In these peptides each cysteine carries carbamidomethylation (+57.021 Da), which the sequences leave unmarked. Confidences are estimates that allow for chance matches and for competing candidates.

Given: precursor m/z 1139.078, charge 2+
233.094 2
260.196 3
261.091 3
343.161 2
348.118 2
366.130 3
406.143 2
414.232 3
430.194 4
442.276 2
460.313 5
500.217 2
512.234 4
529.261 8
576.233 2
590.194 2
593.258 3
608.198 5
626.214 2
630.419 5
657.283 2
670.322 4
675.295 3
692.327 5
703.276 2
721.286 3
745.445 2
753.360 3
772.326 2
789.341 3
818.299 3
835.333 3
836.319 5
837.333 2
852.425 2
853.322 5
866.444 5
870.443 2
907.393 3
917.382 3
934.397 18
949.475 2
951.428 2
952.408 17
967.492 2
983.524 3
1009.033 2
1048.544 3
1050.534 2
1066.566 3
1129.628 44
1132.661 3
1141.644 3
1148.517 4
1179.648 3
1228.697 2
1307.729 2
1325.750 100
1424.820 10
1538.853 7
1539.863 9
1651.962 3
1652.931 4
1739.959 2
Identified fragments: 260.196: y2+, 460.313: y4+, 630.419: y6+, 745.445: y7+, 1129.628: y11+, 1228.697: y12+, 1325.750: y13+, 1424.820: y14+, 1538.853: y15+, 1009.033: y19++, 261.091: b2+, 626.214: b5+, 952.408: b8+, 1307.729: y13-H2O+, 406.143: b3-H2O+, 608.198: b5-H2O+, 721.286: b6-H2O+, 835.333: b7-H2O+, 836.319: b7-NH3+, 934.397: b8-H2O+, 233.094: a2+, 348.118: internal YN[Deamidated]S-H2O, 366.130: internal YN[Deamidated]S, 414.232: internal SLNV, 430.194: internal N[Deamidated]SLN, 500.217: internal PGMVD, 1539.863: y15+ isotope
Interpretation: EMYN[Deamidated]SLNVPVPGMVDAVTVLK, 0.80
Neutral mass: 2276.141 Da

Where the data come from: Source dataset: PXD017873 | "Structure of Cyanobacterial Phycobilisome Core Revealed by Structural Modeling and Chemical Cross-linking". Taxon: Synechocystis sp. PCC 6803 substr. GT-S. The sample: treatment: BS3 chemical cross-linking. Enzyme used for proteolysis: trypsin. Analysis was carried out on Q Exactive HF.